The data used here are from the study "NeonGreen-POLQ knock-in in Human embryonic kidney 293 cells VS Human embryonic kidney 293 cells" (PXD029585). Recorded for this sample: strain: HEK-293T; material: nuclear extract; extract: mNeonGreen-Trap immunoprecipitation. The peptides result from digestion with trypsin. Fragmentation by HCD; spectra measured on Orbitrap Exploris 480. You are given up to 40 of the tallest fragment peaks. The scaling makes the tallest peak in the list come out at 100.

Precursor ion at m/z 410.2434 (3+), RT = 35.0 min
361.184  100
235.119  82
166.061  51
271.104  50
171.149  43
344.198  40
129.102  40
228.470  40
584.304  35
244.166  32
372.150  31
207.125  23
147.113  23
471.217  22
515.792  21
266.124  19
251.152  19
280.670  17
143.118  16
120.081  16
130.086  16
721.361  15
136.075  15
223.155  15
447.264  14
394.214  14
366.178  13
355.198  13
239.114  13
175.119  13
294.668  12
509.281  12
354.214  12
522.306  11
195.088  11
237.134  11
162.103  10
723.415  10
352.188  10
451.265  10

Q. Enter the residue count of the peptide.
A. Number of residues: 11.

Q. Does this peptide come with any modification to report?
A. The answer is no.

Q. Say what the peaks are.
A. 147.113 (y1 +K) | 244.166 (y2 +P) | 509.281 (y4 +HQ) | 723.415 (y6 +TL) | 447.264 (y8²⁺ +GL) | 515.792 (y9²⁺ +H) | 344.198 (y9³⁺) | 129.102 (y1-H2O) | 130.086 (y1-NH3) | 354.214 (y3-H2O) | 355.198 (y3-NH3) | 171.149 (a2)

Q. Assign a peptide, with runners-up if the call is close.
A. {"VVHGLTLHQPK": "99%"}